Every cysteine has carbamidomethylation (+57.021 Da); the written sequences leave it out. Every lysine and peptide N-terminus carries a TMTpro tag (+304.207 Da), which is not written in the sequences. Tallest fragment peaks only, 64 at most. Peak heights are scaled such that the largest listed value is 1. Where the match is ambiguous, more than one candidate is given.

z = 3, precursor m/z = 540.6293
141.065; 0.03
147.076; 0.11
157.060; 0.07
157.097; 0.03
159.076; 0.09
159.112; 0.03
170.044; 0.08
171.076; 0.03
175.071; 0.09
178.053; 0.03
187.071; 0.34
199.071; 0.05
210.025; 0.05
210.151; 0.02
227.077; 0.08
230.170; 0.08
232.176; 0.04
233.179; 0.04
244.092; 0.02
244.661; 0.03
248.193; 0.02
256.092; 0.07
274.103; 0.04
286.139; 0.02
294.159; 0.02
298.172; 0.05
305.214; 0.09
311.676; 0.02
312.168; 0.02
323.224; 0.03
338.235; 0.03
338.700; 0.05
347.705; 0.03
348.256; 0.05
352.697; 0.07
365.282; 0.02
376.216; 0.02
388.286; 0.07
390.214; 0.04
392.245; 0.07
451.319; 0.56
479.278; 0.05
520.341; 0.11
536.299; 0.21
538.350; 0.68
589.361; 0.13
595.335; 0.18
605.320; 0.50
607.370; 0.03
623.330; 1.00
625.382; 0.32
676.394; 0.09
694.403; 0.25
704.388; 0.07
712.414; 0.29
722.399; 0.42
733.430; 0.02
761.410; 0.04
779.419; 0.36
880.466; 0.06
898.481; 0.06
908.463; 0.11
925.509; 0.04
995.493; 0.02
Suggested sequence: SSGSVGESSSK
Estimated probability: 0.99
Mods: only the fixed ones | Error: +0.1 ppm | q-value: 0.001 | Protein match: Keratin, type I cytoskeletal 10 (KRT10, P13645) | Position in protein: 570-580 | Organism: Homo sapiens | Observed mass: 1618.866 Da | Residues whose order the peaks leave open: none
Assigned peaks: 451.319 y1 | 538.350 y2 | 625.382 y3 | 712.414 y4 | 898.481 y6 | 392.245 b1 | 479.278 b2 | 536.299 b3 | 623.330 b4 | 722.399 b5 | 779.419 b6 | 908.463 b7 | 995.493 b8 | 520.341 y2-H2O | 607.370 y3-H2O | 694.403 y4-H2O | 347.705 y4-H2O 2+ | 880.466 y6-H2O | 605.320 b4-H2O | 704.388 b5-H2O | 761.410 b6-H2O | 595.335 a4 | 147.076 int SS-CO | 157.060 int SS-H2O | 157.097 int VG | 159.076 int GE-CO | 175.071 int SS | 187.071 int GE | 256.092 int GES-H2O | 274.103 int GES | 286.139 int VGE | 305.214 tag ion

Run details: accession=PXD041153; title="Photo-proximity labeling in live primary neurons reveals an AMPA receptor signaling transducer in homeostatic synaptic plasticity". The sample analysed here came from Rattus norvegicus. Experimental condition: material: primary neurons. The proteins underwent trypsin digestion. Data acquired on Orbitrap Exploris 480. The peak lists were processed by MaxQuant, which moves fragments of known charge to their 1+ m/z.